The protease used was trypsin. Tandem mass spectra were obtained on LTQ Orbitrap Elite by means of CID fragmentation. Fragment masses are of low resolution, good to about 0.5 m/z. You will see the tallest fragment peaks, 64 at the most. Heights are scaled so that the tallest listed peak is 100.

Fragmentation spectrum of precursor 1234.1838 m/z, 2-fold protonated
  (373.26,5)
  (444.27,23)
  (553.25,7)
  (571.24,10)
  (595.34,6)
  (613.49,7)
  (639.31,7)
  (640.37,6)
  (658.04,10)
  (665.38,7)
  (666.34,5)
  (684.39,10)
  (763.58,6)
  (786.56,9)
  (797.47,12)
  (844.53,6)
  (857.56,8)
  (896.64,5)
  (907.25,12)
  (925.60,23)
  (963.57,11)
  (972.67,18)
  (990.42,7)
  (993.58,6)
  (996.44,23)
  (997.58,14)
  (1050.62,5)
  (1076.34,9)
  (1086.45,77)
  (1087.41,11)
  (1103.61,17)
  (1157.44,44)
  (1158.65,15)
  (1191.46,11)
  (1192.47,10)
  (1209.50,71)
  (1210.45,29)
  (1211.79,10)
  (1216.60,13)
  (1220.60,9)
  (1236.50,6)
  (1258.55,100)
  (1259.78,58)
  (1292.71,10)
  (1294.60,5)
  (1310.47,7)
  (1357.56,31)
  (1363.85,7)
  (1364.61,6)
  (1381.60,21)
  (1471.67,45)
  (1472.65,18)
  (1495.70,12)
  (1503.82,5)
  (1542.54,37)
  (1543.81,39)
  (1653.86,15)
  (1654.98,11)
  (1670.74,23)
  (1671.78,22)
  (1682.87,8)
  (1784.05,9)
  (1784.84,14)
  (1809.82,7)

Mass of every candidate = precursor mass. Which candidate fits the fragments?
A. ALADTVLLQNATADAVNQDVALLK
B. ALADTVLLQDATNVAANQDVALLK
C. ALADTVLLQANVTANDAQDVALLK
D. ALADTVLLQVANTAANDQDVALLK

C
b and y ion matches: 14 for A, 12 for B, 24 for C and 18 for D.

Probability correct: 0.99
Annotation:
373.26  y3
444.27  y4
553.25  b6-18
571.24  b6
684.39  b7
797.47  b8
857.56  y8
925.60  b9
996.44  b10
997.58  b10 isotope
1086.45  y10
1087.41  y10 isotope
1157.44  y11
1191.46  b12-18
1192.47  b12-18 isotope
1209.50  b12
1210.45  b12 isotope
1258.55  y12
1310.47  b13
1357.56  y13
1381.60  b14
1471.67  y14
1472.65  y14 isotope
1495.70  b15
1542.54  y15
1670.74  y16
1671.78  y16 isotope
1809.82  b18